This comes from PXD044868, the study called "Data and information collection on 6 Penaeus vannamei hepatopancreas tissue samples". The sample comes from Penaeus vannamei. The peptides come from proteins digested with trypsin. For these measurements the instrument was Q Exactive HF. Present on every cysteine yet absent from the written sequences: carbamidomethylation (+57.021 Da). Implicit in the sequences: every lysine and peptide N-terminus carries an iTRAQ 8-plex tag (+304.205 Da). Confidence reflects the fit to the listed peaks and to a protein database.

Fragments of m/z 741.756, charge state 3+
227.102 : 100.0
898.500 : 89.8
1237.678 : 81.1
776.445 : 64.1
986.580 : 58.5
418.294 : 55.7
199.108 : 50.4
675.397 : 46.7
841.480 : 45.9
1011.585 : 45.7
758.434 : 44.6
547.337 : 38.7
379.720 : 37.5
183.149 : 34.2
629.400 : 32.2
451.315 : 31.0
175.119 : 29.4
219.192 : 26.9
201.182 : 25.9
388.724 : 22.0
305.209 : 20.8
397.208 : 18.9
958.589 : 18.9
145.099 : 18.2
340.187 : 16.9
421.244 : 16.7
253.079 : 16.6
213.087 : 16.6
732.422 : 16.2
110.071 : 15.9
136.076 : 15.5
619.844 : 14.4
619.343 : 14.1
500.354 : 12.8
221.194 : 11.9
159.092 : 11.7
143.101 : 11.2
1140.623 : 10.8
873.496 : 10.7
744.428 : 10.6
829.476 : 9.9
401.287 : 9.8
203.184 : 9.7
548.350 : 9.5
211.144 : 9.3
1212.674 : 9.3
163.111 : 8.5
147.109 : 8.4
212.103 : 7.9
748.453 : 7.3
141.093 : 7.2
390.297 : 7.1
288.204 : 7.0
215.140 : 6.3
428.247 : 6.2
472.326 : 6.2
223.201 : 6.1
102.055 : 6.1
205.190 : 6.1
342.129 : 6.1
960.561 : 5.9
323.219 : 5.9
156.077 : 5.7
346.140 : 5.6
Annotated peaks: 175.119 y1 +R; 288.204 y2 +L; 401.287 y3 +L; 500.354 y4 +V; 629.400 y5 +E; 744.428 y6 +D; 841.480 y7 +P; 421.244 y7++; 898.500 y8 +G; 1011.585 y9 +I; 1140.623 y10 +E; 1237.678 y11 +P; 619.343 y11++; 418.294 b1 +L; 547.337 b2 +E; 675.397 b3 +Q; 776.445 b4 +T; 873.496 b5 +P; 986.580 b6 +I; 1212.674 b8 +PE; 758.434 b4-H2O; 390.297 a1; 748.453 a4; 958.589 a6; 183.149 int. PI-CO; 199.108 int. TP; 211.144 int. PI; 213.087 int. PD; 227.102 int. PE; 340.187 int. IPE; 342.129 int. PDE; 397.208 int. PEIG; 102.055 imm. E; 619.844 y11++ 13C
Hits:
1. LEQTPIPEIGPDEVLLR	0.99
Cleavages seen: 16 of 16
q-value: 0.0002
Observed mass: 2222.246 Da
Stretches of unproven order: none